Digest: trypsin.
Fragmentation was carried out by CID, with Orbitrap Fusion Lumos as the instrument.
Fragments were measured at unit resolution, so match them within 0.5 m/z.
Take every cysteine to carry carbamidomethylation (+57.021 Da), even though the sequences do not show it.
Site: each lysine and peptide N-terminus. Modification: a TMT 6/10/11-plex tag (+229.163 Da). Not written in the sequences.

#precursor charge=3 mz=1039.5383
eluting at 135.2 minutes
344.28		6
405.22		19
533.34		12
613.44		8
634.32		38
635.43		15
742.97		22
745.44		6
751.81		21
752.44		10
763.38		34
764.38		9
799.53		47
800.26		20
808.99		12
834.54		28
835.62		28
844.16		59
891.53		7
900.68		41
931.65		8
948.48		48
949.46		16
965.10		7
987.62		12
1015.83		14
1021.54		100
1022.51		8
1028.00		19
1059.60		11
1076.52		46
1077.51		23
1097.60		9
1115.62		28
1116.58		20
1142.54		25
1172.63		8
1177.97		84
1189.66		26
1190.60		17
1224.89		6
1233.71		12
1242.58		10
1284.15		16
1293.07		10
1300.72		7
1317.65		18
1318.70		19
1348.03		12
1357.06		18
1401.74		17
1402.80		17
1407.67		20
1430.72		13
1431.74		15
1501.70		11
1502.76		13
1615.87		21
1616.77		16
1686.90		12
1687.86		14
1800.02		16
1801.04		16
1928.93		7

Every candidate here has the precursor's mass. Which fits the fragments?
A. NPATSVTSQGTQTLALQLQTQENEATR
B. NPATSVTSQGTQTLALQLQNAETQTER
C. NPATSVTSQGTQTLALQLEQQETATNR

Final answer: B, NPATSVTSQGTQTLALQLQNAETQTER.

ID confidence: 99%
Assignments:
ion	m/z
b18²⁺	1021.54
b21²⁺	1177.97
b15²⁺	844.16
y8	948.48
b6 or b14-H2O²⁺	799.53
y9	1076.52
b16²⁺	900.68
y5	634.32
y6	763.38
y7	834.54
b9	1115.62
y10	1189.66
b20²⁺	1142.54
y9 13C	1077.51
b14	1615.87
b13²⁺ or y13²⁺	751.81
b9 13C	1116.58
b25²⁺	1407.67
y3	405.22
y11	1317.65
b24²⁺	1357.06
y10 13C	1190.60
b12	1401.74
b12 13C	1402.80
b16 13C	1801.04
b14 13C	1616.77
y8 13C	949.46
b16	1800.02
y5 13C	635.43
b15 13C	1687.86
y12	1430.72
b13	1502.76
b8	987.62
y4	533.34
b15	1686.90
y13	1501.70
b22²⁺	1242.58
b23²⁺	1293.07
y6 13C	764.38
b9-H2O	1097.60
b4	613.44
b10	1172.63
y11-NH3	1300.72
b16-H2O²⁺	891.53
b1	344.28
y6-H2O	745.44